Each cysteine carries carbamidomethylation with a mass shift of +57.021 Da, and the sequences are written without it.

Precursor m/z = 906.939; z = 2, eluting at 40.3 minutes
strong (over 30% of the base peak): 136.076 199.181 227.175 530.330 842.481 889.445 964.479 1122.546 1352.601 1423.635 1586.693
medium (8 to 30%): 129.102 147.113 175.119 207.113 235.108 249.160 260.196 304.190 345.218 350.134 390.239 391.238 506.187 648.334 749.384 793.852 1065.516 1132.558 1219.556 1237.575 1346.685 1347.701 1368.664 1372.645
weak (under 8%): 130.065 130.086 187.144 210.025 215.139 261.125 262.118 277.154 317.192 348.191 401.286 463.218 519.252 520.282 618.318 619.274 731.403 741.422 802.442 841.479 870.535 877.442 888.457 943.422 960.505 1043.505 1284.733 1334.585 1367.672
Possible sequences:
1. ILYADS[Formyl]GTSQTQEMLK [90%]
Share of listed intensity explained: 68% | Bond coverage: 14 of 15 | Taxon: Synechocystis sp. | Residues whose order the peaks leave open: none
Fragment matches: 227.175: b2, 136.076: imm. Y, 199.181: a2, 1352.601: y12, 1423.635: y13, 964.479: y8, 1586.693: y14, 1122.546: y10, 1237.575: y11, 235.108: internal-YA, 207.113: internal-YA-28, 350.134: internal-YAD, 390.239: b3, 147.113: y1, 749.384: y6, 260.196: y2, 129.102: y1-18, 1065.516: y9, 391.238: y3, 648.334: y5, 1219.556: y11-18, 793.852: y14^2, 249.160: internal-LY-28, 130.086: y1-17, 520.282: y4, 877.442: y7, 277.154: internal-LY, 463.218: internal-LYAD, 348.191: internal-LYA, 1334.585: y12-18

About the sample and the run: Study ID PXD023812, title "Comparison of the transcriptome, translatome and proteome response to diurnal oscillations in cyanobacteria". Sample: Synechocystis sp. PCC 6803 substr. GT-I. Conditions of this sample: strain: PCC 6803 substrain GT-I; material: cells; medium: BG-11; setting: turbidostat photobioreactor, artificial day-night light regime, 7% CO2. Proteins were proteolysed with trypsin. Instrument and fragmentation method: Q Exactive HF, HCD.